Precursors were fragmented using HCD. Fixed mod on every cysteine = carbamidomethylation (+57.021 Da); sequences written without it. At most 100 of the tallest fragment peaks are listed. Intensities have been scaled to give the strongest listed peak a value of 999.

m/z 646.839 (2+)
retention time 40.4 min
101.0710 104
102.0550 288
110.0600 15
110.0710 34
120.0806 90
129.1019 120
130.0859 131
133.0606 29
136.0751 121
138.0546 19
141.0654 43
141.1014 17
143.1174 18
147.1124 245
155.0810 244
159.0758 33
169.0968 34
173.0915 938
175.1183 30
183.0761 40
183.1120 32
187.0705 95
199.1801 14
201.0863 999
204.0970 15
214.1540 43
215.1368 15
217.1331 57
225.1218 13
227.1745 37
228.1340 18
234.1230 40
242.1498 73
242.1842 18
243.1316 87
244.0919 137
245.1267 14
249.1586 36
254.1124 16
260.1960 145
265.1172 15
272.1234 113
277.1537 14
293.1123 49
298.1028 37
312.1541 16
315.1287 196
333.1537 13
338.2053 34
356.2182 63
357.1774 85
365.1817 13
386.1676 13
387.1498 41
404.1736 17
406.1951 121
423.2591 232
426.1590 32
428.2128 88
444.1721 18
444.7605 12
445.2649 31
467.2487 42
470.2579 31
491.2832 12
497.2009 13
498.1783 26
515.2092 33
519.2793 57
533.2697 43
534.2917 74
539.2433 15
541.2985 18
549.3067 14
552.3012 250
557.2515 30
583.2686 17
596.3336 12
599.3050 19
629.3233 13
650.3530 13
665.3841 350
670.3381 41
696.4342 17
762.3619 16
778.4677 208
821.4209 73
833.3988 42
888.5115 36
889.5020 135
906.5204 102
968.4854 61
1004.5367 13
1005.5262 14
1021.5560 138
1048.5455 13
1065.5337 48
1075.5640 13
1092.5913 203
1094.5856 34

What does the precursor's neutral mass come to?
With 1.00728 as the proton mass, (m/z − 1.00728) × 2 = 1291.663 Da.

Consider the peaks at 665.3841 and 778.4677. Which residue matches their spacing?
gap=113.0836; residue=leucine or isoleucine (L/I); residue mass=113.0841

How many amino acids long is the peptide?
The peptide is 11 residues long.

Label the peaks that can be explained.
147.11 [y_1 +K], 260.20 [y_2 +L], 423.26 [y_3 +Y], 552.30 [y_4 +E], 665.38 [y_5 +I], 778.47 [y_6 +I], 906.52 [y_7 +Q], 1021.56 [y_8 +D], 1092.59 [y_9 +A], 201.09 [b_2 +AE], 272.12 [b_3 +A], 387.15 [b_4 +D], 515.21 [b_5 +Q], 129.10 [y_1-H2O], 130.09 [y_1-NH3], 242.18 [y_2-H2O], 534.29 [y_4-H2O], 888.51 [y_7-H2O], 889.50 [y_7-NH3], 444.76 [y_7-H2O(2+)], 1075.56 [y_9-NH3], 183.08 [b_2-H2O], 254.11 [b_3-H2O], 497.20 [b_5-H2O], 498.18 [b_5-NH3], 173.09 [a_2], 159.08 [int AD-CO], 187.07 [int AD], 199.18 [int II-CO], 214.15 [int QI-CO], 215.14 [int IE-CO], 225.12 [int IE-H2O], 227.17 [int II], 242.15 [int QI], 243.13 [int IE], 244.09 [int DQ], 249.16 [int YL-CO], 265.12 [int EY-CO], 277.15 [int YL], 293.11 [int EY], 315.13 [int ADQ], 338.21 [int IIE-H2O], 356.22 [int IIE], 357.18 [int DQI], 406.20 [int IEY], 428.21 [int ADQI], 444.17 [int EADQ], 470.26 [int DQII], 519.28 [int IIEY], 101.07 [imm. Q], 102.06 [imm. E], 136.08 [imm. Y]

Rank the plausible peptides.
AEADQIIEYLK - very strong, 99%

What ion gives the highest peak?
The annotation at m/z 201.0863 is b_2, which stands for the first 2 residues (AE), charge 1+.

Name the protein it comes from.
Aminoacyl tRNA synthase complex-interacting multifunctional protein 1 (AIMP1, Q12904), residues 16 to 26.

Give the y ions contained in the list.
y1, y2, y3, y4, y5, y6, y7, y8 and y9.

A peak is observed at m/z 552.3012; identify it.
The ion at m/z 552.3012 is y_4, corresponding to the last 4 residues (EYLK), charge 1+.